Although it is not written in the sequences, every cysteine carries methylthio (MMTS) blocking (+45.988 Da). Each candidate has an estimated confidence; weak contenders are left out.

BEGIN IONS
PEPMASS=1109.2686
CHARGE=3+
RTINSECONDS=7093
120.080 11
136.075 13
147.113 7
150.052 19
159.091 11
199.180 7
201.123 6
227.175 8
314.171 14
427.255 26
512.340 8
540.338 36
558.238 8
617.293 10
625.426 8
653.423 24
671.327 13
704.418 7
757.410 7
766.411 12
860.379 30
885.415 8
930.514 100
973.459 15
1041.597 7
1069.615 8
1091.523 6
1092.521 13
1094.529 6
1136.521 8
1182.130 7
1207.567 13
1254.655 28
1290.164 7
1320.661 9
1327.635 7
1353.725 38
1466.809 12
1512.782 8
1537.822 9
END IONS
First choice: ILAELLPQYLDQDLYAIVN(-17.03)GGIPETTELLK
Confidence: 35%
Precursor neutral mass: 3324.784 Da
Fragment annotation:
930.514 y8
1353.725 y13
540.338 b5
1254.655 y12
427.255 b4
653.423 b6
314.171 int(LAE)
671.327 int(PETTEL)
136.075 Y immonium
1466.809 y14
617.293 int(PQYLD)
1512.782 b13
227.175 b2
625.426 a6
558.238 int(PETTE)
704.418 y6
147.113 y1
199.180 a2
1041.597 b9

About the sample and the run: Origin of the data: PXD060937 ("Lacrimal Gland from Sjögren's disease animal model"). Sample origin: Mus musculus. Lacrimal glands lysed in 8 M urea buffer, sonicated; 200 µg protein digested with trypsin/Lys-C on S-Trap; nanoLC (C18, 120 min gradient) on Orbitrap Fusion, DDA top-20 HCD, label-free quantitation. Conditions of this sample: material: lacrimal gland; strain: BALB/c; health: healthy control; time: 38 weeks of age; extract: urea lysate, S-Trap tryptic digest. Enzymatic digestion was performed using trypsin. Instrument: Orbitrap Fusion ETD (fragmentation by HCD).